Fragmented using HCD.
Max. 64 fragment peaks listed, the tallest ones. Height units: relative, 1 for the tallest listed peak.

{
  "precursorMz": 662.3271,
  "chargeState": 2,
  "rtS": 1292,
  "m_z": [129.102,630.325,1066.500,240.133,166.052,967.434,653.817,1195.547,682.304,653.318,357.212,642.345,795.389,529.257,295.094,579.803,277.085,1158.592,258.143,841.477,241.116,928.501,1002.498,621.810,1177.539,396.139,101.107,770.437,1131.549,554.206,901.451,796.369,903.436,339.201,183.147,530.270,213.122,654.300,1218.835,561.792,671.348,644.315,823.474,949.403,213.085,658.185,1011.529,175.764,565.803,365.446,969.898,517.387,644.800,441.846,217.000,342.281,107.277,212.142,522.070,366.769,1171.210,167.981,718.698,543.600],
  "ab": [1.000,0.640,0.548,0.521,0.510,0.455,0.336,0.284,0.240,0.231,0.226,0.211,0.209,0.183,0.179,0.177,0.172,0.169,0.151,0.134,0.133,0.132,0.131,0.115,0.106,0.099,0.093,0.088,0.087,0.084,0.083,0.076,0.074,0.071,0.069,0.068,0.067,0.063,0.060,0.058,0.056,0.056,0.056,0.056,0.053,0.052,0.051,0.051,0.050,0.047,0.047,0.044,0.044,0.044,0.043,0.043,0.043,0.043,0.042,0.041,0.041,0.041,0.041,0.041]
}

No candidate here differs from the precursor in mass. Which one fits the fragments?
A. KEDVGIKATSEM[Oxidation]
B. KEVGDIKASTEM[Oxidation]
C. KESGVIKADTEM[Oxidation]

Which one? B, KEVGDIKASTEM[Oxidation].

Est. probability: 99%
Matched peaks: p-CH4SO^2 630.325, y(10) 1066.500, b(2)-H2O 240.133, y(1) 166.052, y(9) 967.434, p-NH3^2 653.817, y(11) 1195.547, y(6) 682.304, p-H2O^2 653.318, b(3) 357.212, b(6) 642.345, y(7) 795.389, b(5) 529.257, y(2) 295.094, b(11)^2 579.803, y(2)-H2O 277.085, b(11) 1158.592, b(2) 258.143, b(8) 841.477, b(2)-NH3 241.116, b(9) 928.501, y(10)-CH4SO 1002.498, y(11)-H2O 1177.539, y(3) 396.139, a(1) 101.107, b(7) 770.437, y(11)-CH4SO 1131.549, y(5) 554.206, y(9)-CH4SO 903.436, b(3)-H2O 339.201, b(8)-H2O 823.474, b(10)-H2O 1011.529